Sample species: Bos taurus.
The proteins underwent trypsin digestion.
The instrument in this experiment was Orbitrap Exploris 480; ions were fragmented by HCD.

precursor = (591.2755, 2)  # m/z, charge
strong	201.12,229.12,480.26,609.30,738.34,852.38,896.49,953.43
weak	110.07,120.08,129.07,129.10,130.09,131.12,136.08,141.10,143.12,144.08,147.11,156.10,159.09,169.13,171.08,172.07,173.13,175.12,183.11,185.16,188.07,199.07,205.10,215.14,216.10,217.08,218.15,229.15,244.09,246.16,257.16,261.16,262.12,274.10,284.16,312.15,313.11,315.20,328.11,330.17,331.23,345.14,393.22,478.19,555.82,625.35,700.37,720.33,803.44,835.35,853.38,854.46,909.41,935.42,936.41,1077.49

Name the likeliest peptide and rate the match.
DITNEESFAR
Reliability: 99%

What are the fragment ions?
immonium F 120.08
y1 175.12
ES-H2O internal 199.07
a2 201.12
IT internal 215.14
TN internal 216.10
ES internal 217.08
b2 229.12
NE internal 244.09
y2 246.16
b3-H2O 312.15
b3 330.17
TNE internal 345.14
y3 393.22
y4 480.26
y5 609.30
y6-H2O 720.33
y6 738.34
y7-NH3 835.35
y7 852.38
y8-H2O 935.42
y8 953.43

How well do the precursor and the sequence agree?
The expected m/z is 591.2753, making the error +0.4 ppm.

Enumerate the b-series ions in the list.
b2 and b3.

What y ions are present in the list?
y1, y2, y3, y4, y5, y6, y7 and y8.